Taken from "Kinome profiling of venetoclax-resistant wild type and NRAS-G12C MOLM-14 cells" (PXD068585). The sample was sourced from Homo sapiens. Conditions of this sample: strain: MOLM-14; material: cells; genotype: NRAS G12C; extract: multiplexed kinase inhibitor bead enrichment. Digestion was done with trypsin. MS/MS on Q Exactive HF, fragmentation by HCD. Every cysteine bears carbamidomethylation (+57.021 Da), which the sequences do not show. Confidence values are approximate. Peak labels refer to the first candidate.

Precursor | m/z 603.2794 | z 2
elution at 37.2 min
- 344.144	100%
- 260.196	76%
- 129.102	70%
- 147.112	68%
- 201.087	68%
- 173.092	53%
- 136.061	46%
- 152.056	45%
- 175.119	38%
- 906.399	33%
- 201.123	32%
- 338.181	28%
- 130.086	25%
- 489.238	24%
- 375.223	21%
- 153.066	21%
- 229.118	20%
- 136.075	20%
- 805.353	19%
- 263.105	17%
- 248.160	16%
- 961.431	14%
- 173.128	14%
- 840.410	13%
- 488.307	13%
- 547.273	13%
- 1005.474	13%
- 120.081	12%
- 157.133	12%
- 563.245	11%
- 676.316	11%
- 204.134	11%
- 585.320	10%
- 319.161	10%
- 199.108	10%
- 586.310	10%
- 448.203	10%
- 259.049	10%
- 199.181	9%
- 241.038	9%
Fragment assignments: {"129.102": "y1-H2O", "130.086": "y1-NH3", "147.112": "y1", "173.092": "a2", "201.087": "b2", "204.134": "y2", "319.161": "y3", "344.144": "internal VED", "448.203": "y4", "547.273": "y5", "676.316": "y6", "805.353": "y7", "906.399": "y8", "1005.474": "y9"}
Top hit: AEVTEEVEDGK
Assignment confidence: 0.99
Modifications: none
Calculated mass: 1204.5459 Da
Precursor mass error: -1.4 ppm
Matched intensity: 48%
Bond coverage: 9 of 10
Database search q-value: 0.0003
From protein: STE20-like serine/threonine-protein kinase (SLK, Q9H2G2)
Protein positions: 309-319
Observed mass: 1204.544 Da